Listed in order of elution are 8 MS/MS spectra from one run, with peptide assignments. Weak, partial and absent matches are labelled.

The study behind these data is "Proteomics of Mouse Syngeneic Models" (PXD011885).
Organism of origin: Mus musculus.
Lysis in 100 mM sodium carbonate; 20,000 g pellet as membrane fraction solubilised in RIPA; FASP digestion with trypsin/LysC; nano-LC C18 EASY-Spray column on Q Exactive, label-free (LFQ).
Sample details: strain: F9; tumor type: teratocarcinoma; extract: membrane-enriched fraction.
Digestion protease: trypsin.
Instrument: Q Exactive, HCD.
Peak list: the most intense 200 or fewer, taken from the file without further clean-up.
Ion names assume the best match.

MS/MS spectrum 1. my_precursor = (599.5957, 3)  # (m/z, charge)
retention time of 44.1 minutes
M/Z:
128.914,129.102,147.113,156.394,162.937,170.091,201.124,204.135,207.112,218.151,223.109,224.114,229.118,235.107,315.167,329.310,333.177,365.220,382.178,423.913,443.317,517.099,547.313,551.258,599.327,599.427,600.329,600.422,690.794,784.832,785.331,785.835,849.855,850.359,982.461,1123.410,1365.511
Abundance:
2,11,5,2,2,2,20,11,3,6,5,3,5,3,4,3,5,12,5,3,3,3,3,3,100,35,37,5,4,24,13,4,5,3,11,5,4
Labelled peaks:
147.113,y1 +K
204.135,y2 +G
333.177,y3 +E
547.313,y5 +TI
982.461,y9
690.794,y12++ +TC[Carbamidomethyl]H
784.832,y14++ +GM
229.118,b2 +VE
129.102,y1-H2O
315.167,y3-H2O
551.258,y10-H2O++
201.124,a2
785.331,y14++ iso1
785.835,y14++ iso2
Candidate: VEGMTC[Carbamidomethyl]HSC[Carbamidomethyl]TSTIEGK
Estimated probability: 0.90
Share of listed intensity explained: 33%; Source protein: Copper-transporting ATPase 1 (Atp7a, Q64430); Precursor neutral mass: 1795.765 Da; Order taken from the database: V1-E2, G3-M4, T5-H7, S8-S11, T12-I13

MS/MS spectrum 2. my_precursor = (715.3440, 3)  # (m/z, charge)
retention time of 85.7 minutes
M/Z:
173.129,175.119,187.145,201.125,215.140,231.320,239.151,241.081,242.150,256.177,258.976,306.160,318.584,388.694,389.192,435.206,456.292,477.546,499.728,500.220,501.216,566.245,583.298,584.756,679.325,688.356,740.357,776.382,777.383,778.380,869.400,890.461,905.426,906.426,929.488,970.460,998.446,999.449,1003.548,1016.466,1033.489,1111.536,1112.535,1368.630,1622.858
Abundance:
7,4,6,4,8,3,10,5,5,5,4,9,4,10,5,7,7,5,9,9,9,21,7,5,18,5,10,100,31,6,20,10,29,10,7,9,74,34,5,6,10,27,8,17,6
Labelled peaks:
175.119,y1 +R
306.160,y2 +M
435.206,y3 +E
566.245,y4 +M
679.325,y5 +L
776.382,y6 +P
388.694,y6++
905.426,y7 +E
1033.489,y8 +Q
256.177,b2 +VR
740.357,b6
869.400,b7 +E
998.446,b8 +E
499.728,b8++
1111.536,b9 +L
1368.630,b11 +QE
1016.466,y8-NH3
239.151,b2-NH3
242.150,int(LQ)
389.192,y6++ iso1
777.383,y6 iso1
778.380,y6 iso2
906.426,y7 iso1
999.449,b8 iso1
1112.535,b9 iso1
Candidate: VRPEEEEELQEPLMEMR
Estimated probability: 0.99
Share of listed intensity explained: 79%; Source protein: GPI ethanolamine phosphate transferase 3, catalytic subunit (Pigo, Q562G0); Precursor neutral mass: 2143.010 Da; Order taken from the database: V1-R2, P3-E6

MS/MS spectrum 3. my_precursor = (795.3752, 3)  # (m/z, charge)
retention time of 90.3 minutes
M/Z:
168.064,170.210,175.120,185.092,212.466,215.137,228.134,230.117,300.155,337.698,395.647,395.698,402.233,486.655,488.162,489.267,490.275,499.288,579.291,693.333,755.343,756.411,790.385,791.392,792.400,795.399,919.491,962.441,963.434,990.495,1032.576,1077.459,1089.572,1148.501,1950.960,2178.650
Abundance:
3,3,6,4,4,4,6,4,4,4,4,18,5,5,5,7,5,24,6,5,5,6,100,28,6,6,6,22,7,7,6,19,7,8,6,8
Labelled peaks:
175.120,y1 +R
579.291,y5
693.333,y6 +N
790.385,y7 +P
395.698,y7++
962.441,y9 +GD
1077.459,y10 +D
1148.501,y11 +A
230.117,b3 +GAT
990.495,b11-H2O
1089.572,b12-H2O
300.155,int(AVE)
791.392,y7 iso1
792.400,y7 iso2
Candidate: GATGATTTIYAVEADGDPNAGFER
Estimated probability: 0.90
Share of listed intensity explained: 64%; Source protein: Chromodomain-helicase-DNA-binding protein 1 (Chd1, P40201); Precursor neutral mass: 2383.104 Da; Order taken from the database: G1-T3, G4-E13, G16-D17, A20-E23

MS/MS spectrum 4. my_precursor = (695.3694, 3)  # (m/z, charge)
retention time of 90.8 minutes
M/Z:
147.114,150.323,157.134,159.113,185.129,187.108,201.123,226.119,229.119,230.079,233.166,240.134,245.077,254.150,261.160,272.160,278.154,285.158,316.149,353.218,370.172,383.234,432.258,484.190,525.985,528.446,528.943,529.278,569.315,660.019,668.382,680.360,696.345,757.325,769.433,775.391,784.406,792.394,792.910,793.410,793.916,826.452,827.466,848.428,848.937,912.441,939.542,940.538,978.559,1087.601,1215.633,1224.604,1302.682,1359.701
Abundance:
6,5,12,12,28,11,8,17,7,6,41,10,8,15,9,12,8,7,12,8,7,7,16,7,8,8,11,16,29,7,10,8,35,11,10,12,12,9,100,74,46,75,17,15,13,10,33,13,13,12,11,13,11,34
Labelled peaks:
432.258,y4
569.315,y5 +H
285.158,y5++
668.382,y6 +V
769.433,y7 +T
826.452,y8 +G
939.542,y9 +L
1302.682,y12 +SEF
1359.701,y13 +G
680.360,y13++
792.910,y15++ +PQ
185.129,b2 +LA
272.160,b3 +S
848.428,y16-H2O++
254.150,b3-H2O
353.218,b4-H2O
157.134,a2
159.113,int(SV-CO)
187.108,int(SV)
201.123,int(TV)
226.119,int(PQ)
229.119,int(VE)
233.166,int(FL-CO)
261.160,int(FL)
316.149,int(SVE)
370.172,int(PQGS)
793.410,y15++ iso1
793.916,y15++ iso2
848.937,y16-H2O++ iso1
940.538,y9 iso1
Candidate: LASVEPQGSEFLGTVHSLGR
Estimated probability: 0.99
Share of listed intensity explained: 73%; Source protein: Basal cell adhesion molecule (Bcam, Q9R069); Precursor neutral mass: 2083.086 Da; Order taken from the database: L1-A2, V4-E5, P6-Q7, S9-F11, S17-R20

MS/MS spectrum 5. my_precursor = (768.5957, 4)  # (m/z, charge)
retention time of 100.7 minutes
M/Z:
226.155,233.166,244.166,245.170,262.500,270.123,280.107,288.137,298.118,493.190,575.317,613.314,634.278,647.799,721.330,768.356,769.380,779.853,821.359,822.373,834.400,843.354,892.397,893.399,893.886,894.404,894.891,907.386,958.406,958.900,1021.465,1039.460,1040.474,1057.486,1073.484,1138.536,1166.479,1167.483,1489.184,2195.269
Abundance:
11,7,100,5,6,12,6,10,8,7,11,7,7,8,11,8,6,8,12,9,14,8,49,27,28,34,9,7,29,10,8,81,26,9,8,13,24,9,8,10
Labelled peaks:
244.166,y2 +PK
575.317,y5 +TMV
907.386,y8 +DGC[Carbamidomethyl]
1166.479,y11 +GSD
647.799,y12++ +K
721.330,y13++ +F
843.354,y15++ +ED
893.886,y16++ +T
958.406,y17++ +E
1057.486,b9
226.155,y2-H2O
298.118,b2-H2O
821.359,b7-H2O
892.397,b8-H2O
1039.460,b9-H2O
1138.536,b10-H2O
634.278,b11-H2O++
288.137,a2
493.190,int(TEDF)
245.170,y2 iso1
893.399,b8-H2O iso1
958.900,y17++ iso1
1167.483,y11 iso1
Candidate: EWTGLHDAFVETEDFKGSDDGC[Carbamidomethyl]TMVPK
Estimated probability: 0.90
Share of listed intensity explained: 72%; Source protein: Sphingomyelin phosphodiesterase 2 (Smpd2, O70572); Precursor neutral mass: 3070.354 Da; Order taken from the database: E1-F9, E13-D14, G17-D19, D20-C22, T23-V25, P26-K27

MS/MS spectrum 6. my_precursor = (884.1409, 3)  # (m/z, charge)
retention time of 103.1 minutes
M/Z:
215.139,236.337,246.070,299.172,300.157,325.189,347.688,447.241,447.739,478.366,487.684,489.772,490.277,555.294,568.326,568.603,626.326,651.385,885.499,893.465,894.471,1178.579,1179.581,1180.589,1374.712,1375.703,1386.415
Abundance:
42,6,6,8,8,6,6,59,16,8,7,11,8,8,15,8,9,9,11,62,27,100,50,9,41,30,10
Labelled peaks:
568.326,y5
893.465,y8 +PPM
447.241,y8++
1178.579,y11 +PGM
1374.712,y13 +PV
299.172,b3 +AVQ
555.294,b7
626.326,b8 +A
325.189,int(VQP)
447.739,y8++ iso1
894.471,y8 iso1
1179.581,y11 iso1
1180.589,y11 iso2
Candidate: AVQGGAAAPVVGAVQPVPGMPPMPQAPR
Estimated probability: 0.90
Share of listed intensity explained: 70%; Source protein: U1 small nuclear ribonucleoprotein A (Snrpa, Q62189); Precursor neutral mass: 2649.401 Da; Order taken from the database: A1-Q3, G4-A7, P9-Q15, P16-V17, P18-M20, P21-M23, P24-R28

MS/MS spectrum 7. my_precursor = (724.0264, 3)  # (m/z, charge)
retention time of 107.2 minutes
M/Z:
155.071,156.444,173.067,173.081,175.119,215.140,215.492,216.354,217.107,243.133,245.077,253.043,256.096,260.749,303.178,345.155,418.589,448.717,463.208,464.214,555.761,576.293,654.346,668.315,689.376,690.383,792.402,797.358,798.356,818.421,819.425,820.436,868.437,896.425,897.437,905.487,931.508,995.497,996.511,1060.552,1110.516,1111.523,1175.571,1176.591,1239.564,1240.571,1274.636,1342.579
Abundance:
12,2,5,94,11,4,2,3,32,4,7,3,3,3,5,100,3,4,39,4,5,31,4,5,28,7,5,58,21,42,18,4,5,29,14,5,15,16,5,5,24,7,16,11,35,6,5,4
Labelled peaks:
175.119,y1 +R
303.178,y2 +Q
463.208,y3 +C[Carbamidomethyl]
576.293,y4 +L
689.376,y5 +L
818.421,y6 +E
931.508,y7 +I
1060.552,y8 +E
1175.571,y9 +D
1274.636,y10 +V
668.315,b6
797.358,b7 +E
896.425,b8 +V
448.717,b8++
995.497,b9 +V
1110.516,b10 +D
555.761,b10++
1239.564,b11 +E
868.437,a8
215.140,int(EI-CO)
243.133,int(EI)
245.077,int(DE)
464.214,y3 iso1
690.383,y5 iso1
798.356,b7 iso1
819.425,y6 iso1
1111.523,b10 iso1
1240.571,b11 iso1
Candidate: RYYGGAEVVDEIELLC[Carbamidomethyl]QR
Estimated probability: 0.99
Share of listed intensity explained: 59%; Source protein: Serine hydroxymethyltransferase, mitochondrial (Shmt2, Q9CZN7); Precursor neutral mass: 2169.057 Da; Order taken from the database: R1-A6

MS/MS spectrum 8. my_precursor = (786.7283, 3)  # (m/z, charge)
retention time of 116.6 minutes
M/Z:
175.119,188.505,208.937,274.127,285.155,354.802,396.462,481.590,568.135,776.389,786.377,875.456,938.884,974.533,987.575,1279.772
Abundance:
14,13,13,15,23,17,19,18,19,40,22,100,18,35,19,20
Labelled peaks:
175.119,y1 +R
776.389,y7
875.456,y8 +V
974.533,y9 +V
285.155,b3 +NGL
Candidate: NGLAC[Carbamidomethyl]LAC[Carbamidomethyl]GPQLEVVNSLTGER
Estimated probability: 0.60
Also possible: none of these, probability 0.40
Precursor neutral mass: 2357.163 Da